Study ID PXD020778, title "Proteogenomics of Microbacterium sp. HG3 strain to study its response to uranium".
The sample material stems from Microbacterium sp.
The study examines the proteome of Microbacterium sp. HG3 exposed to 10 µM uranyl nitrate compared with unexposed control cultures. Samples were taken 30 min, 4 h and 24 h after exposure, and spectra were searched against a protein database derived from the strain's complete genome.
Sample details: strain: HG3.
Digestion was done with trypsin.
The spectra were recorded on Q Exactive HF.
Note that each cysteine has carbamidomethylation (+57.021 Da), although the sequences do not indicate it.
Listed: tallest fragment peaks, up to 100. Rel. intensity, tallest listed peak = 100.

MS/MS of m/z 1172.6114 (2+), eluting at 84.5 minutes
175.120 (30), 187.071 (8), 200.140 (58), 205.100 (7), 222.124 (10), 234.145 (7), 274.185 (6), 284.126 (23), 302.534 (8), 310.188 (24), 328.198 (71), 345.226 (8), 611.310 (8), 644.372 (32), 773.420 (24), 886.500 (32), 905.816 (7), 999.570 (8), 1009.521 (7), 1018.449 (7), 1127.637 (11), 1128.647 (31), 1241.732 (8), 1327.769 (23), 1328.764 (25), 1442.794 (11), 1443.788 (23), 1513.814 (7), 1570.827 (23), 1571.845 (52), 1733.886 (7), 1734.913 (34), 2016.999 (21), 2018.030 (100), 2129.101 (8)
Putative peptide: AKQPGEYGADSIQILEGLEAVR
Est. probability: 99%
Share of listed intensity explained: 60%; Backbone bonds with an ion: 15 of 21; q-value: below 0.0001; Source protein: DNA gyrase subunit B (gyrB, A0AAJ5VBE1); Position in protein: 28-49; Neutral mass: 2343.208 Da; Order taken from the database: A1-K2, P4-E6, S11-I12, G17-E19
Assignments: 328.198 = b3, 200.140 = b2, 644.372 = y6, 886.500 = y8, 175.120 = y1, 1328.764 = y12+i, 310.188 = b3-H2O, 773.420 = y7, 284.126 = int. PGE, 1327.769 = y12, 1570.827 = y15, 2016.999 = y19, 1127.637 = y10, 1442.794 = y13, 187.071 = int. GE, 611.310 = b6, 999.570 = y9, 345.226 = y3, 1513.814 = y14, 1733.886 = y16, 274.185 = y2